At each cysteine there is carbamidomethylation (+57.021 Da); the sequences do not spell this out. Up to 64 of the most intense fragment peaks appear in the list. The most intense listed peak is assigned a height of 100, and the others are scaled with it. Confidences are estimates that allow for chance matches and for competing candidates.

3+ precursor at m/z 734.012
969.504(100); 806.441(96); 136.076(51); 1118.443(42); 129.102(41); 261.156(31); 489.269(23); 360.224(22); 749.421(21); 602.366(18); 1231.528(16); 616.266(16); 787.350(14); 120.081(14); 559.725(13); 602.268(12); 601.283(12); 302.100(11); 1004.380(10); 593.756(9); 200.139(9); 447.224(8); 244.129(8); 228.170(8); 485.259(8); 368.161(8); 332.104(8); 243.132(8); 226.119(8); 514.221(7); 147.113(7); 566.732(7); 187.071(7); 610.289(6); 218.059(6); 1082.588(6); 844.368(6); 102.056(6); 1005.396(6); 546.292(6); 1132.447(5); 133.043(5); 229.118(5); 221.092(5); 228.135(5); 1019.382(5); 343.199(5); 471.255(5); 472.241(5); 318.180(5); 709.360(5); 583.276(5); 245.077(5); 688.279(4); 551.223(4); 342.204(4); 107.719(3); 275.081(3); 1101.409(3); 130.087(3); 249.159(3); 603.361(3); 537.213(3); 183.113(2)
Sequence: VKDEEGEGCNIYGFLEVNK
Estimated probability: 99%
Modifications: only the fixed ones
Share of listed intensity explained: 83%
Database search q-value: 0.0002
Annotation: E immonium = 102.056; F immonium = 120.081; y1-H2O = 129.102; y1-NH3 = 130.087; C(cam) immonium = 133.043; Y immonium = 136.076; y1 = 147.113; internal EG = 187.071; internal NI-CO = 200.139; internal GC = 218.059; internal YG = 221.092; internal NI = 228.135; b2 = 228.170; internal EV = 229.118; internal LE = 243.132; y2-NH3 = 244.129; internal DE = 245.077; y2 = 261.156; internal CN = 275.081; internal GFL = 318.180; internal GCN = 332.104; internal LEV = 342.204; b3 = 343.199; y3 = 360.224; internal YGF = 368.161; internal GFLE = 447.224; y4-H2O = 471.255; b4 = 472.241; y8^2 = 485.259; y4 = 489.269; b10^2 = 559.725; b5-H2O = 583.276; b5 = 601.283; b11^2 = 616.266; y6 = 749.421; b7 = 787.350; y7 = 806.441; b8 = 844.368; y8 = 969.504; y9 = 1082.588; b10-NH3 = 1101.409; b10 = 1118.443; b11 = 1231.528

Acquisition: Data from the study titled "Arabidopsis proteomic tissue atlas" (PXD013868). The sample material stems from Arabidopsis thaliana. Conditions of this sample: strain: Columbia-0; genotype: wild type. The protein sample was treated with trypsin for digestion. Instrument: Q Exactive HF; fragmentation: HCD.